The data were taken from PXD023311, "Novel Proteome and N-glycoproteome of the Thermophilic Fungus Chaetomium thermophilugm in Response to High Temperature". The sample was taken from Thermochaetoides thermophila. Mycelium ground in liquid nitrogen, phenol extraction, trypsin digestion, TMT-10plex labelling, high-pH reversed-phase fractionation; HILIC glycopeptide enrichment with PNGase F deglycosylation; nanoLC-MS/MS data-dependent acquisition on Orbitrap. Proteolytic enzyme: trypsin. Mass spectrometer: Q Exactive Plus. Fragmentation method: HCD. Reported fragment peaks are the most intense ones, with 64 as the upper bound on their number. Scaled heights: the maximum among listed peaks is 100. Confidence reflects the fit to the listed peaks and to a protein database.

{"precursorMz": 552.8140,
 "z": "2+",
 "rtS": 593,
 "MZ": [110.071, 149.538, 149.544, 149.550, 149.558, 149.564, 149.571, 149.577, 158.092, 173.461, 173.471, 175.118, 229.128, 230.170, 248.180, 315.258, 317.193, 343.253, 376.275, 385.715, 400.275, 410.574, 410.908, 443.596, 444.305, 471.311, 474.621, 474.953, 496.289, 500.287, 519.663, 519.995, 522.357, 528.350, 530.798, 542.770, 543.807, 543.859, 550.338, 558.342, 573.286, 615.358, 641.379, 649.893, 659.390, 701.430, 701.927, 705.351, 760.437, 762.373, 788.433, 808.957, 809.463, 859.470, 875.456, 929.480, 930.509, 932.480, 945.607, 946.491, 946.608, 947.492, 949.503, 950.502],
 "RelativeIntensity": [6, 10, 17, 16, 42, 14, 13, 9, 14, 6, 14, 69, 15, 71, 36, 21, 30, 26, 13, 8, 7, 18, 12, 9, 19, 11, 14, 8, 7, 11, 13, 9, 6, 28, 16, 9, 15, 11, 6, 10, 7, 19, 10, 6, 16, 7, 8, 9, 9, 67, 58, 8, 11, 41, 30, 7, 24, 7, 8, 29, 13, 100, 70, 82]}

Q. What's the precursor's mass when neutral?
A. 1103.613 Da [(m/z − 1.00728) × 2].

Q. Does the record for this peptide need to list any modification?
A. Yes, this peptide carries a TMT 6/10/11-plex tag on the N-terminus.

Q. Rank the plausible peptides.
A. (tmt)-IGASTEAAR
Est. probability: 99%
Alternative assignments: none found

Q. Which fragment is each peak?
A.
- 158.092: y1-NH3
- 175.118: y1
- 229.128: y2-NH3
- 230.170: whole tag
- 315.258: a1
- 317.193: y3
- 343.253: b1
- 400.275: b2
- 471.311: b3
- 543.807: precursor-H2O++
- 558.342: b4
- 641.379: b5-H2O
- 659.390: b5
- 705.351: y7
- 760.437: a6
- 762.373: y8
- 788.433: b6
- 859.470: b7
- 930.509: b8

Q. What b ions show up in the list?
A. b1, b2, b3, b4, b5, b6, b7 and b8.